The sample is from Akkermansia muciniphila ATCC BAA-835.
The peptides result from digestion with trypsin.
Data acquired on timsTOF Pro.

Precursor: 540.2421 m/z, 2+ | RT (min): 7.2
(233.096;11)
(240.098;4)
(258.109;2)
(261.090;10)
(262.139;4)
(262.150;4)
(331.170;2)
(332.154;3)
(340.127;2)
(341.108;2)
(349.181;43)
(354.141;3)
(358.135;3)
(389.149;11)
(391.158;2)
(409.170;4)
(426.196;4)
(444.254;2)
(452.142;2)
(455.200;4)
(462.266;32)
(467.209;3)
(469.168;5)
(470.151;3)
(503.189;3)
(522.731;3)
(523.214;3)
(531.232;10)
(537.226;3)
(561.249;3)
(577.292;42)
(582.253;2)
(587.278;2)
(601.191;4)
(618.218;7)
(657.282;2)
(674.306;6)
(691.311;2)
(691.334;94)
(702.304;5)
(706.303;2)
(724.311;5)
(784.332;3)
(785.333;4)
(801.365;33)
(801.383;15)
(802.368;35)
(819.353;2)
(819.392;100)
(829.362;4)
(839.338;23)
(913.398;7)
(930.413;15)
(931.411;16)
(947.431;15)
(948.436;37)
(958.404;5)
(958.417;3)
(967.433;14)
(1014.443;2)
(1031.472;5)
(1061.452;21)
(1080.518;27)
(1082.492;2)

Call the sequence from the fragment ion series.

Precursor: m/z 540.2421; charge: 2+; neutral mass: 1078.470 Da.

y ladder from the C-terminus, baseline water + proton = 19.018:
y2 262.150: +243.132 = a gap that fits D + K, or R + S (order open)
y3 349.181: +87.031 = S
y4 462.266: +113.085 = L/I
y5 577.292: +115.026 = D
y6 691.334: +114.042 = N
y7 819.392: +128.058 = Q
y8 948.436: +129.044 = E
How far from the last y ion to MH+? 131.04 = M

b ions, from the N-terminus, starting at a proton (1.007):
b2 261.090: +260.083 = a gap that fits E + M (order open)
b3 389.149: +128.059 = Q
b4 503.189: +114.040 = N
b5 618.218: +115.029 = D

Result: MEQNDLS[243.132 Da], incomplete where a mass is shown. Any L could be I.

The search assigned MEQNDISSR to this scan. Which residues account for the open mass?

SR accounts for the 243.132 gap (calc. 243.133).
Total: 1078.471 Da calculated, 1078.470 Da from the precursor.

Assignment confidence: 99%
Fragment annotation: 233.096 (a2), 240.098 (int(EQ-H2O)), 258.109 (int(EQ)), 261.090 (b2), 262.150 (y2), 331.170 (y3-H2O), 332.154 (y3-NH3), 349.181 (y3), 358.135 (int(QND)), 389.149 (b3), 444.254 (y4-H2O), 462.266 (y4), 503.189 (b4), 531.232 (p-H2O²⁺), 577.292 (y5), 601.191 (b5-NH3), 618.218 (b5), 674.306 (y6-NH3), 691.334 (y6), 801.383 (y7-H2O), 802.368 (y7-NH3), 819.392 (y7), 931.411 (y8-NH3), 948.436 (y8)
Another precursor seems to contribute: LKDYSPDDK [z=2] - 262.139 (y2), 561.249 (y5), 724.311 (y6), 839.338 (y7), 967.433 (y8)